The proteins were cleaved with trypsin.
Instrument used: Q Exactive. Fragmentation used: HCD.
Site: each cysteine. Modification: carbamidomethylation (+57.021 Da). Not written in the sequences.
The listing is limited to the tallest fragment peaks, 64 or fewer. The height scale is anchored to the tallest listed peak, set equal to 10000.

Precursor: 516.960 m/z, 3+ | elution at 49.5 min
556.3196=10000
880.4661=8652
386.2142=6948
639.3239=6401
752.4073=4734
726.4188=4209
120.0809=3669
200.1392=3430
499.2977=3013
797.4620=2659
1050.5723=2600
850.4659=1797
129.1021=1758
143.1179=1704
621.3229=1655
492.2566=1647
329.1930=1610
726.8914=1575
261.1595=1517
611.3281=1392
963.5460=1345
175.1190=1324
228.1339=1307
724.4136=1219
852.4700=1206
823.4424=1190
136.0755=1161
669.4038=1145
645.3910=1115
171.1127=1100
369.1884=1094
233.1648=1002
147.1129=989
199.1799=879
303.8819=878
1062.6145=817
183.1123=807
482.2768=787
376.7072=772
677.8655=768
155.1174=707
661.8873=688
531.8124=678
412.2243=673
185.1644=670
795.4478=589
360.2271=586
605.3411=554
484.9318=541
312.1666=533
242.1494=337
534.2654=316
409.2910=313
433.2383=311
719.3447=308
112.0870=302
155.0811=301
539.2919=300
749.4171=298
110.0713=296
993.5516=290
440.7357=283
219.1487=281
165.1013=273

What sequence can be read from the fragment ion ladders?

Precursor m/z = 516.960, charge = 3+, neutral mass = 1547.858 Da.

With water plus a proton (19.018) as the starting point, the y ladder from the C-terminus reads:
y1 175.1190: +156.1012 = R
y(n) 386.2142: +211.0952 = a gap, perhaps N + P
y(n) 499.2977: +113.0835 = L/I
y(n) 556.3196: +57.0219 = G
y(n) 669.4038: +113.0842 = L/I
y(n) 726.4188: +57.0150 = G
y(n) 797.4620: +71.0432 = A
End of the y ladder to MH+: 751.40 = a stretch that the mass alone does not identify

b ions: N-terminus first, starting mass one proton (1.007):
b(n) 329.1930: +328.1857 = a stretch that the mass alone does not identify
b(n) 492.2566: +163.0636 = Y
b(n) 639.3239: +147.0673 = F
b(n) 752.4073: +113.0834 = L/I
b(n) 823.4424: +71.0351 = A
b(n) 880.4661: +57.0237 = G
b(n) 993.5516: +113.0855 = L/I
b(n) 1050.5723: +57.0207 = G

Putting the steps together: <gap 328.1857>YFLAGLGL<gap 211.0952>R. This is not a full sequence. Mass does not tell L from I, so L stands for either.

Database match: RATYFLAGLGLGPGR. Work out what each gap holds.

RAT weighs 328.186, for the gap of 328.1857.
GPG weighs 211.096, for the gap of 211.0952.
Whole peptide: calculated 1547.857 Da, measured 1547.858.

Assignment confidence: almost certain, 99%
Peaks accounted for:
- 112.0870: R-NH3 immonium
- 120.0809: F immonium
- 136.0755: Y immonium
- 143.1179: internal GL-CO
- 155.0811: internal GP
- 165.1013: b_3²⁺
- 171.1127: internal GL
- 175.1190: y_1
- 228.1339: internal GLG
- 233.1648: internal FL-CO
- 242.1494: internal LAG
- 261.1595: internal FL
- 312.1666: b_3-NH3
- 329.1930: b_3
- 369.1884: y_4-NH3
- 376.7072: b_6²⁺
- 386.2142: y_4
- 412.2243: b_7²⁺
- 440.7357: b_8²⁺
- 482.2768: y_5-NH3
- 492.2566: b_4
- 499.2977: y_5
- 539.2919: y_6-NH3
- 556.3196: y_6
- 611.3281: a_5
- 639.3239: b_5
- 669.4038: y_7
- 724.4136: a_6
- 726.4188: y_8
- 752.4073: b_6
- 795.4478: a_7
- 797.4620: y_9
- 823.4424: b_7
- 852.4700: a_8
- 880.4661: b_8
- 993.5516: b_9
- 1050.5723: b_10